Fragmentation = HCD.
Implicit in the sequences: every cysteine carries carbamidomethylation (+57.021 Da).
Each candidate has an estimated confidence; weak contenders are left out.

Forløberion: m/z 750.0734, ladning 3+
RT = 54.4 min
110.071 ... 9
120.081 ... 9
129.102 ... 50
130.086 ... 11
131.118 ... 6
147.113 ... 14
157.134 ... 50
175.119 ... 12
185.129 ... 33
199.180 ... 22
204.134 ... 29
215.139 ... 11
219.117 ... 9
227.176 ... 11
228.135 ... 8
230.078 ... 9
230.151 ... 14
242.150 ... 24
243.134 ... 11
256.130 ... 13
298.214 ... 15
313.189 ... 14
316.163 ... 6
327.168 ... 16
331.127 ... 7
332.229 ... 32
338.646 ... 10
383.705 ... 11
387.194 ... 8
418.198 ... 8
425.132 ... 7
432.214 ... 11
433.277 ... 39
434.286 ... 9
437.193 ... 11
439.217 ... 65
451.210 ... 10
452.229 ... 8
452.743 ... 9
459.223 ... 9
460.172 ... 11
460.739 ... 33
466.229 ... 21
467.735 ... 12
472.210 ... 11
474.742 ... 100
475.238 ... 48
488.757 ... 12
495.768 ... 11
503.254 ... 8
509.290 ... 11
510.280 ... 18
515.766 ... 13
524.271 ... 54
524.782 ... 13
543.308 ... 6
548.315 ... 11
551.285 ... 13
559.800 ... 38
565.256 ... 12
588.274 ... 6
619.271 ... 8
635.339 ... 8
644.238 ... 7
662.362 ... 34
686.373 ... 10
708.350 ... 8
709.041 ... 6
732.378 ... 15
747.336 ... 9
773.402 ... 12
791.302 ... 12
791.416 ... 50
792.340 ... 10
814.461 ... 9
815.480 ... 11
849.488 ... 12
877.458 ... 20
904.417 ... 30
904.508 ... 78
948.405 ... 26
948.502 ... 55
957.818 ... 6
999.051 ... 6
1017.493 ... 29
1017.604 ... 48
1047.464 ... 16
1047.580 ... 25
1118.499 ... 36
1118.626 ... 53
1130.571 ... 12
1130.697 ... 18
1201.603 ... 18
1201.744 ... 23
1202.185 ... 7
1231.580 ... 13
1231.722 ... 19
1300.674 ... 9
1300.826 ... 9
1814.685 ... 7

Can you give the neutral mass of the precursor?
2247.198 Da = 3 × (m/z − 1.00728).

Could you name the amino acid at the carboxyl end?
K (lysine).

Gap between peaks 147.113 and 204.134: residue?
Gap 57.021: glycine (G), residue mass 57.021.

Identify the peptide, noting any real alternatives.
ALQQGHNQAVAILLENDTKGK - 0.99

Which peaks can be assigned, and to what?
147.113 = y(1) +K, 204.134 = y(2) +G, 332.229 = y(3) +K, 433.277 = y(4) +T, 452.743 = y(8)++, 185.129 = b(2) +AL, 313.189 = b(3) +Q, 439.217 = b(8)++, 474.742 = b(9)++ +A, 524.271 = b(10)++ +V, 129.102 = y(1)-H2O, 130.086 = y(1)-NH3, 387.194 = y(7)-H2O++, 466.229 = b(9)-NH3++, 157.134 = a(2), 242.150 = AVA internal, 298.214 = AIL internal, 331.127 = NDT internal, 437.193 = QGHN internal, 459.223 = NDTK internal, 110.071 = Imm-H